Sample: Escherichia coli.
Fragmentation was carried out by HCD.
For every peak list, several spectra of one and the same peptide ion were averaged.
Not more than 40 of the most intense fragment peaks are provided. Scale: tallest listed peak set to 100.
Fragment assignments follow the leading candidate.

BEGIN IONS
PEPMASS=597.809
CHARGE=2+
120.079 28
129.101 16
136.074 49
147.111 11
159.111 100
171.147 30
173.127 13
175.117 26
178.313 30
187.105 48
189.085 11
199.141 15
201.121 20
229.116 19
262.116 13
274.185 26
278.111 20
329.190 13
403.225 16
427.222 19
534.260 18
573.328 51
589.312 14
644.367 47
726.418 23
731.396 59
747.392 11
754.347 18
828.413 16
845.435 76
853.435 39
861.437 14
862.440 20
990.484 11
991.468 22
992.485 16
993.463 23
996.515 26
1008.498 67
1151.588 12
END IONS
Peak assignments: {"y1": 175.117, "y2": 274.185, "y3": 403.225, "y5": 573.328, "y6": 644.367, "y7": 731.396, "y8": 845.435, "y9": 1008.498, "b2": 187.105, "y8-NH3": 828.413, "y9-H2O": 990.484, "y9-NH3": 991.468, "a2": 159.111, "int EV-CO": 201.121, "int EV": 229.116, "int F(ox)N": 278.111, "imm(F)": 120.079, "y9-NH3 isotope": 992.485}
Proposed sequence: SVF(ox)NSAGLEVR - almost certain, 99%
Molecular formula: C51H83N15O18
Calculated mass: 1193.6041 Da
Share of listed intensity explained: 60%
Protein: Aspartate aminotransferase (aspC, P00509)
Location: 135-145
Taxon: Escherichia coli